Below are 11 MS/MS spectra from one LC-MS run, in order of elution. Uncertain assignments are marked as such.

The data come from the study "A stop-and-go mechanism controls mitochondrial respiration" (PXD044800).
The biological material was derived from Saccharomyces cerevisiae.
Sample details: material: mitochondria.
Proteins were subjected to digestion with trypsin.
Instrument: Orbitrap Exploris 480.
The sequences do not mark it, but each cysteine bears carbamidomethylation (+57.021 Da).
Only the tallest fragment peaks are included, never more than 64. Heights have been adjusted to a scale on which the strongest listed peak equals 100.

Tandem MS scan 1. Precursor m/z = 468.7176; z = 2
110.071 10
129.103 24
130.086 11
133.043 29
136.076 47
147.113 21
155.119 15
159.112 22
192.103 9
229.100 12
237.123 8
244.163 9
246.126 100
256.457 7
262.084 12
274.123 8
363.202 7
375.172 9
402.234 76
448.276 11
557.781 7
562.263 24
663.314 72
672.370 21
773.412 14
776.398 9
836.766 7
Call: CLTCPSAK
Confidence: very high, 99%
Interpreted peaks:
147.113: y1
402.234: y4
562.263: y5
663.314: y6
776.398: y7
274.123: b2
375.172: b3
129.103: y1-H2O
130.086: y1-NH3
133.043: a1
246.126: a2
262.084: int. TC

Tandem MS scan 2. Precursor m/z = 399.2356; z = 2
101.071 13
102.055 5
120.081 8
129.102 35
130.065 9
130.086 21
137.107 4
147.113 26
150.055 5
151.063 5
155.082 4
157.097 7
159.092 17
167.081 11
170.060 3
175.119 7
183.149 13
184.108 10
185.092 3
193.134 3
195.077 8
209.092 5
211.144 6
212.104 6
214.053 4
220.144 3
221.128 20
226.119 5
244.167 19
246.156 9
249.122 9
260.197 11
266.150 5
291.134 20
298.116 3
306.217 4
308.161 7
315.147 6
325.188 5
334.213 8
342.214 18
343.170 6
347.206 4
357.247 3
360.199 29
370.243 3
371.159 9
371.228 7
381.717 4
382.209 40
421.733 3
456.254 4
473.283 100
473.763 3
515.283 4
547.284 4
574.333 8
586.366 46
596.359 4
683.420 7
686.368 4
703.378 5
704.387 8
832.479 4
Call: NPLLNAR
Confidence: very high, 99%
Interpreted peaks:
175.119: y1
246.156: y2
360.199: y3
473.283: y4
586.366: y5
683.420: y6
342.214: y6++
212.104: b2
325.188: b3
343.170: y3-NH3
456.254: y4-NH3
195.077: b2-NH3
308.161: b3-NH3
184.108: a2

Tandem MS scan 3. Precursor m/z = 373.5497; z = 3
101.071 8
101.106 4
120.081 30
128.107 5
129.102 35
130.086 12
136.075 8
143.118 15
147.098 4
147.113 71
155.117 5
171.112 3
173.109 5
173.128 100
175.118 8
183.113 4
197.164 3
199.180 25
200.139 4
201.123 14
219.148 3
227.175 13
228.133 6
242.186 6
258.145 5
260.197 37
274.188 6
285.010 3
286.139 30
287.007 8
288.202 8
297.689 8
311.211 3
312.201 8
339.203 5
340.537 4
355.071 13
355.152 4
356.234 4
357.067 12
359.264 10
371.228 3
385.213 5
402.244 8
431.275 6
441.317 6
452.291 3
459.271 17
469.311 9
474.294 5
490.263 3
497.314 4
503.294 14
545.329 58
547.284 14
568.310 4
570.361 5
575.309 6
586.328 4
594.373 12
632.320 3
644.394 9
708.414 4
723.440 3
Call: unassigned

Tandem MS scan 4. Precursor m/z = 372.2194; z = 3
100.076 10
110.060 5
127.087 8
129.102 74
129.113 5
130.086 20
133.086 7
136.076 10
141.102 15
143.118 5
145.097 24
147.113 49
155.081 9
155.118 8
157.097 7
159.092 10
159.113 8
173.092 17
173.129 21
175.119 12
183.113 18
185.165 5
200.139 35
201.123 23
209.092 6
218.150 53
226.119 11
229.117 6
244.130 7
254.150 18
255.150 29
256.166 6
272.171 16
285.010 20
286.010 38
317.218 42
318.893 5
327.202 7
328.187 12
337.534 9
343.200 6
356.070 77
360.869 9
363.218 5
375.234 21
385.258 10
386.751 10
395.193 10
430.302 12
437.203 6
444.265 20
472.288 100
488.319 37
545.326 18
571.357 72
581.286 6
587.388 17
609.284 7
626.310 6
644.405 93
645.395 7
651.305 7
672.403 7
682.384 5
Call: NLDKVDLVAK
Confidence: very high, 99%
Interpreted peaks:
147.113: y1
218.150: y2
317.218: y3
159.113: y3++
430.302: y4
545.326: y5
386.751: y7++
444.265: y8++
129.102: y1-H2O
130.086: y1-NH3
201.123: y2-NH3
200.139: a2
328.187: int. VDL
343.200: int. DKV

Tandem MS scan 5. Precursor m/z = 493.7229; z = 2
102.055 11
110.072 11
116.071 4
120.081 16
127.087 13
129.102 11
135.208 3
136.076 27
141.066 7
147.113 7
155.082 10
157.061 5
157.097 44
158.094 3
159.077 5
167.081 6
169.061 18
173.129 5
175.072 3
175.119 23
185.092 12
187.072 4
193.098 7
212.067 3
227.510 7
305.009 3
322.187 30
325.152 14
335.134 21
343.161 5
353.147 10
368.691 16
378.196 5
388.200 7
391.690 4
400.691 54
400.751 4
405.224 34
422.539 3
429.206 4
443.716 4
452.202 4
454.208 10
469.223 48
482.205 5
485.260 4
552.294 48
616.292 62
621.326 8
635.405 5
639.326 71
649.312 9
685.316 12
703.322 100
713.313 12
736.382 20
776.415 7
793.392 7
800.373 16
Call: EGPSFM[+15.9949]FR
Confidence: very high, 99%
Interpreted peaks:
175.119: y1
322.187: y2
469.223: y3
616.292: y4
703.322: y5
800.373: y6
400.691: y6++
429.206: y7++
187.072: b2
158.094: y1-NH3
405.224: y3-CH4SO
452.202: y3-NH3
552.294: y4-CH4SO
639.326: y5-CH4SO
685.316: y5-H2O
343.161: y5-H2O++
368.691: y6-CH4SO++
391.690: y6-H2O++
169.061: b2-H2O
353.147: b4-H2O
102.055: a1
159.077: a2
127.087: int. GP-CO
155.082: int. GP
157.097: int. PS-CO
167.081: int. PS-H2O
185.092: int. PS
120.081: F immonium

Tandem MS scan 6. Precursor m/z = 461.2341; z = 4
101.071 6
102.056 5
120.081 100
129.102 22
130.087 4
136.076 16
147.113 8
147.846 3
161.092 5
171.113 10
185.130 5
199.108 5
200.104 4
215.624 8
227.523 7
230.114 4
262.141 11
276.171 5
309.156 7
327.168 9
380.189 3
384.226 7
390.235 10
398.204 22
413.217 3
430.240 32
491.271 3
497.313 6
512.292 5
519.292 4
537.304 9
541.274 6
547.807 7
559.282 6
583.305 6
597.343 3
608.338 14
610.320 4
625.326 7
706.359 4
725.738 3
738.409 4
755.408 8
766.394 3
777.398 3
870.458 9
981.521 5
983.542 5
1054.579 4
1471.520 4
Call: LAAQIFGSYNAFEPASR
Confidence: high, 90%
Interpreted peaks:
430.240: y4
215.624: y4++
559.282: y5
706.359: y6
777.398: y7
185.130: b2
384.226: b4
497.313: b5
413.217: y4-NH3
541.274: y5-H2O
380.189: y7-H2O++
200.104: int. AQ
101.071: Q immonium
102.056: E immonium
120.081: F immonium
136.076: Y immonium

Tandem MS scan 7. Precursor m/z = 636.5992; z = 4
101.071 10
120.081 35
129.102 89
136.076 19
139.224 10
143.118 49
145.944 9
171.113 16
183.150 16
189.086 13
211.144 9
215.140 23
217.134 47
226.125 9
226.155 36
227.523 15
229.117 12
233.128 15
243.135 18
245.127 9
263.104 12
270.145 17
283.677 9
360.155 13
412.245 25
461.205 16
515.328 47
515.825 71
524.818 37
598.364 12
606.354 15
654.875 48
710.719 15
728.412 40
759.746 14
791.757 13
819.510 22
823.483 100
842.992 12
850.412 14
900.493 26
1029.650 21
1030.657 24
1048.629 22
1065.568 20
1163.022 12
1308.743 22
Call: GLPFDTIDTKFPYPKPQVNLPR
Confidence: high, 90%
Interpreted peaks:
598.364: y5
823.483: y7
412.245: y7++
1048.629: y9
524.818: y9++
606.354: y10++
1308.743: y11
654.875: y11++
728.412: y12++
842.992: y14++
900.493: y15++
791.757: y20+++
171.113: b2
143.118: a2
183.150: int. LP-CO
211.144: int. LP
215.140: int. TI
217.134: int. PF-CO
226.155: int. PK
229.117: int. ID
245.127: int. PF
263.104: int. FD
360.155: int. PFD
461.205: int. PFDT
101.071: Q immonium
120.081: F immonium
136.076: Y immonium

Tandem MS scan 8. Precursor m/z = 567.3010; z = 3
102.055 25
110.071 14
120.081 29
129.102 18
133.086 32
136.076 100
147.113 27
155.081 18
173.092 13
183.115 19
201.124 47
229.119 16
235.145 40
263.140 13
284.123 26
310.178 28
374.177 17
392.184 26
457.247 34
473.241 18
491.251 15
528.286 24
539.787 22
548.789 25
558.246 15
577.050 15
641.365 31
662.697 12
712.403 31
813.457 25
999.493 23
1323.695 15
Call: EVYVLPGETALAFYK
Confidence: very high, 99%
Interpreted peaks:
147.113: y1
310.178: y2
457.247: y3
528.286: y4
641.365: y5
712.403: y6
813.457: y7
548.789: y10++
229.119: b2
392.184: b3
491.251: b4
129.102: y1-H2O
539.787: y10-H2O++
374.177: b3-H2O
473.241: b4-H2O
102.055: a1
201.124: a2
155.081: int. PG
173.092: int. TA
235.145: int. VY-CO
263.140: int. VY
284.123: int. PGE
120.081: F immonium
136.076: Y immonium

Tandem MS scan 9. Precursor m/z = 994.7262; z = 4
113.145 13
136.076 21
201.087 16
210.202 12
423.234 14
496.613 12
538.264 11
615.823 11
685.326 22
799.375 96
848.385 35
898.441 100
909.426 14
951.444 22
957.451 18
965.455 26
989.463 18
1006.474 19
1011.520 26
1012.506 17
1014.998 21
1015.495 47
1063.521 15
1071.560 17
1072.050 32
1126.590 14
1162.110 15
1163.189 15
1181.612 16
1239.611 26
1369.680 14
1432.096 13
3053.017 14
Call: ESM[+15.9949]ENKLPLSLADKENNVIYSSEENNLVNFDTFR
Confidence: high, 90%
Interpreted peaks:
423.234: y3
538.264: y4
685.326: y5
799.375: y6
898.441: y7
1011.520: y8
1239.611: y10
848.385: b7
965.455: b17++
1014.998: b18++
1071.560: b19++
1015.495: y17-NH3++
1006.474: b18-NH3++
136.076: Y immonium

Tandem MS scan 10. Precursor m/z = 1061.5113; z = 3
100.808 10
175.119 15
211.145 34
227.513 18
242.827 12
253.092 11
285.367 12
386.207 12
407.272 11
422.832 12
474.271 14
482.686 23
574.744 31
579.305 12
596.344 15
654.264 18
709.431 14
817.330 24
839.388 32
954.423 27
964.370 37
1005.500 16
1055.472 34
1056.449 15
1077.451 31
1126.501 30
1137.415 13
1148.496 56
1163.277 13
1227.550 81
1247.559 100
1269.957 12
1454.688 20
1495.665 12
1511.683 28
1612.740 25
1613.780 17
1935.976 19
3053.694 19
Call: DHCIQYM[+15.9949]IAVPLITGNLTATDYSDEVAR
Confidence: very high, 99%
Interpreted peaks:
175.119: y1
474.271: y4
839.388: y7
954.423: y8
1055.472: y9
1126.501: y10
1227.550: y11
1454.688: y13
1511.683: y14
1612.740: y15
1935.976: y18
253.092: b2
654.264: b5
817.330: b6
964.370: b7
482.686: b7++
1077.451: b8
1148.496: b9
574.744: b9++
1247.559: b10
211.145: int. PL
596.344: int. PLITGN

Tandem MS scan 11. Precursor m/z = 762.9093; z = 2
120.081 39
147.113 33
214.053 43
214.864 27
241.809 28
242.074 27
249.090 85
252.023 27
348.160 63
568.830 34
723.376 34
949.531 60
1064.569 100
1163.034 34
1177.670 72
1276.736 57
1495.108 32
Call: TM[+15.9949]VIDLINSIFSR
Confidence: high, 90%
Interpreted peaks:
723.376: y6
949.531: y8
1064.569: y9
1177.670: y10
1276.736: y11
249.090: b2
348.160: b3
120.081: F immonium